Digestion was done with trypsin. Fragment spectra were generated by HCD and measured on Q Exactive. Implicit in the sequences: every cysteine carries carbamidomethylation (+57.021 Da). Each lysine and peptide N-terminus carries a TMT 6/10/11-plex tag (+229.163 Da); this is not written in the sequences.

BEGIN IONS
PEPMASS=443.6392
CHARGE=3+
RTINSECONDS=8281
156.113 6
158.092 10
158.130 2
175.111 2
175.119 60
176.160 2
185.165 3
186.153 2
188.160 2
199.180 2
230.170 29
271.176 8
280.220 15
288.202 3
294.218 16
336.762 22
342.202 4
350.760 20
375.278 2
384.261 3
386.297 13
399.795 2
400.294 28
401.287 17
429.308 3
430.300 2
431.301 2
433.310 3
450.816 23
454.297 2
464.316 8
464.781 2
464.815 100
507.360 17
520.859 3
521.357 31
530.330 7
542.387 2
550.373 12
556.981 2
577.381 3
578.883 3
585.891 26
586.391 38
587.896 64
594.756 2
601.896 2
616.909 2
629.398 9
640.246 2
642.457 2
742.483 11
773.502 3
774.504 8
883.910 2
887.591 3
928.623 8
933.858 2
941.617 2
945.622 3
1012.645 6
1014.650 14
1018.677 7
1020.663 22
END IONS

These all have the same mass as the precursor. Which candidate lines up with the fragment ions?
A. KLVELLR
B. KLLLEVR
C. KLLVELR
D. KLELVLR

It's A: KLVELLR. b and y ions matched to peaks: 12 for A, 5 for B, 7 for C and 7 for D.

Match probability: 0.90
Lower-ranked matches: KLVEILR (prob. 0.05)
Fragment ions (top candidate): y1 (175.119), y2 (288.202), y3 (401.287), y4 (530.330), y5 (629.398), y6 (742.483), b1^2+ (294.218), b2^2+ (350.760), b3^2+ (400.294), b4 (928.623), b4^2+ (464.815), b5^2+ (521.357), y1-NH3 (158.092), y2-NH3 (271.176), y3-NH3 (384.261), LVE internal (342.202), cleaved tag (230.170)